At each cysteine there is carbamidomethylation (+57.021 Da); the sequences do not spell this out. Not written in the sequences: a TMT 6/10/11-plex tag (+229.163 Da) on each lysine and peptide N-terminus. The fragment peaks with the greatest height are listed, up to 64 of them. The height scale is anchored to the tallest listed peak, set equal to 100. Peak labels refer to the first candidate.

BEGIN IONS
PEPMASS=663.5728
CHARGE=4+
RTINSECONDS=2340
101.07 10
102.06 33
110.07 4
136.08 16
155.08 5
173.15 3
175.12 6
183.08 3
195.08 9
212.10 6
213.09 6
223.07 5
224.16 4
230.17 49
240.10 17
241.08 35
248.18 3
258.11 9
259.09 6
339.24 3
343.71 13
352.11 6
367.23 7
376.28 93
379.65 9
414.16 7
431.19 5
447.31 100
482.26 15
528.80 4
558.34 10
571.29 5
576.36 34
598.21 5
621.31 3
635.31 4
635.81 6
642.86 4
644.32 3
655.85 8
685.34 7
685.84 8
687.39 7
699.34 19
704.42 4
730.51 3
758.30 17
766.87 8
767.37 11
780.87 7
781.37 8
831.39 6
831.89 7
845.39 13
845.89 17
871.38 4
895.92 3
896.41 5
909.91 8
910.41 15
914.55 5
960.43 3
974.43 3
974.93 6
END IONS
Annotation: -
Peptide call: unidentified
Precursor neutral mass: 2650.262 Da

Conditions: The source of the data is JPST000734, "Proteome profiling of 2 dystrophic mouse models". Species of origin: Mus musculus. enzyme=trypsin. The measurements used Q Exactive as the mass spectrometer and HCD for fragmentation.